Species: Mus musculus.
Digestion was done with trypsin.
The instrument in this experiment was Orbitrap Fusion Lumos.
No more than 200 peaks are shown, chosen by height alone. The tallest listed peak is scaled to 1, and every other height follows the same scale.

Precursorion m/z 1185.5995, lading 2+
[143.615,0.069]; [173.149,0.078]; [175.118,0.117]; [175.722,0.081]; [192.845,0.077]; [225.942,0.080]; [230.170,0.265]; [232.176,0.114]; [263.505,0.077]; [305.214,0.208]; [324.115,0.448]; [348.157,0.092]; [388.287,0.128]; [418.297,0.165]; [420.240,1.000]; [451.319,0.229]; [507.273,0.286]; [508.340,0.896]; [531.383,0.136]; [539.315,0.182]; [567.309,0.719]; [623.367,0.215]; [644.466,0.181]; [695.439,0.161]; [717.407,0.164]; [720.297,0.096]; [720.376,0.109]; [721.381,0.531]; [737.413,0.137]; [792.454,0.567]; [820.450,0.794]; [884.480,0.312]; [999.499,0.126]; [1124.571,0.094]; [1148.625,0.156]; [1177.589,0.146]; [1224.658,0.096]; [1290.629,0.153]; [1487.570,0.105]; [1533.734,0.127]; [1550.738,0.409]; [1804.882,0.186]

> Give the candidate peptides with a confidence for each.
[+304.2071]-DFPGVPYSGFDFNDGK[+304.2071]
Certainty: 99%

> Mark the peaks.
451.319  y1+
508.340  y2+
623.367  y3+
737.413  y4+
884.480  y5+
999.499  y6+
1290.629  y9+
1550.738  y11+
420.240  b1+
567.309  b2+
721.381  b4+
820.450  b5+
720.376  y4-NH3+
539.315  a2+
792.454  a5+
348.157  int PYS
305.214  whole tag

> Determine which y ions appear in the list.
y1, y2, y3, y4, y5, y6, y9 and y11.

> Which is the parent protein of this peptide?
Alpha-amylase 1 (Amy1, P00687), residues 140 to 155.

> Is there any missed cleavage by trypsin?
No site was missed.